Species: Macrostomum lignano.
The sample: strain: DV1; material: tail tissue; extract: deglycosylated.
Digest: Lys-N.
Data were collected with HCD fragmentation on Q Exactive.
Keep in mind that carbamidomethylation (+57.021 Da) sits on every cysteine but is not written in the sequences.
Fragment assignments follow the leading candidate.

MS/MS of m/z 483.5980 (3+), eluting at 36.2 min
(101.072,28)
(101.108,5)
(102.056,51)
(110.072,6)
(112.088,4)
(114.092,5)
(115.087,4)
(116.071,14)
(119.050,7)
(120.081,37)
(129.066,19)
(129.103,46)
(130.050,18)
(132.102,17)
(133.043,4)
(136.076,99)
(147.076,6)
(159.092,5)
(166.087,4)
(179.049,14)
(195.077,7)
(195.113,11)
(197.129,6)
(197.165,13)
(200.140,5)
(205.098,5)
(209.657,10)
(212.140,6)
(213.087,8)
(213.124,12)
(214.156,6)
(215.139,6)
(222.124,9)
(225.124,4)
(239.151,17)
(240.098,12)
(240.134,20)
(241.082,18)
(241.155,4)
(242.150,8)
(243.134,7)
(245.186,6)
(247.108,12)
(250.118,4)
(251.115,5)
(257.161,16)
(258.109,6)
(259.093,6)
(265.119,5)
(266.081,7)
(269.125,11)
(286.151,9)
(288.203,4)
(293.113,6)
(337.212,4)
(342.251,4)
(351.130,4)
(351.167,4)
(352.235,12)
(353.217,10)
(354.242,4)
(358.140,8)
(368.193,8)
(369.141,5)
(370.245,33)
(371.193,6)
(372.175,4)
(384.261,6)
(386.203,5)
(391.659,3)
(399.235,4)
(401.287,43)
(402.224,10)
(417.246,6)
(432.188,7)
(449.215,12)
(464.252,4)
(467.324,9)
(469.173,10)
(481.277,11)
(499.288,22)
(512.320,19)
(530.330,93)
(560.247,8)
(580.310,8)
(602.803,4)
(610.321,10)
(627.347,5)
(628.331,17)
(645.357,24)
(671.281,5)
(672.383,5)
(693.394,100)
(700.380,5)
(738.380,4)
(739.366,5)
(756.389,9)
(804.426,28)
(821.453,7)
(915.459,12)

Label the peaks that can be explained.
- y1, 132.102
- y2, 245.186
- y3, 401.287
- y4, 530.330
- y5, 693.394
- y6, 821.453
- b2, 257.161
- b3, 370.245
- b4, 499.288
- b5, 628.331
- b6, 756.389
- b9++, 602.803
- y1-H2O, 114.092
- y3-NH3, 384.261
- y4-H2O, 512.320
- y6-NH3, 804.426
- y6-H2O++, 402.224
- b2-H2O, 239.151
- b2-NH3, 240.134
- b3-H2O, 352.235
- b3-NH3, 353.217
- b4-H2O, 481.277
- b5-H2O, 610.321
- b6-H2O, 738.380
- b6-NH3, 739.366
- a1, 101.108
- a3, 342.251
- internal-QI-CO, 214.156
- internal-IE-CO, 215.139
- internal-IE-H2O, 225.124
- internal-EQ-H2O, 240.098
- internal-EE-H2O, 241.082
- internal-QI, 242.150
- internal-IE, 243.134
- internal-EQ, 258.109
- internal-EE, 259.093
- internal-YE-CO, 265.119
- internal-ER, 286.151
- internal-YE, 293.113
- internal-QIE, 371.193
- internal-IEE, 372.175
- internal-ERL, 399.235
- internal-YER, 449.215
- immonium Q, 101.072
- immonium E, 102.056
- immonium R-NH3, 112.088
- immonium Y, 136.076

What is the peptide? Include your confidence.
1. KQIEEQYERLL (very high)

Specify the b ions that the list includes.
b2, b3, b4, b5, b6 and b9.

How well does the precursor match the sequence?
The error is +3.5 ppm, given a calculated m/z of 483.5963.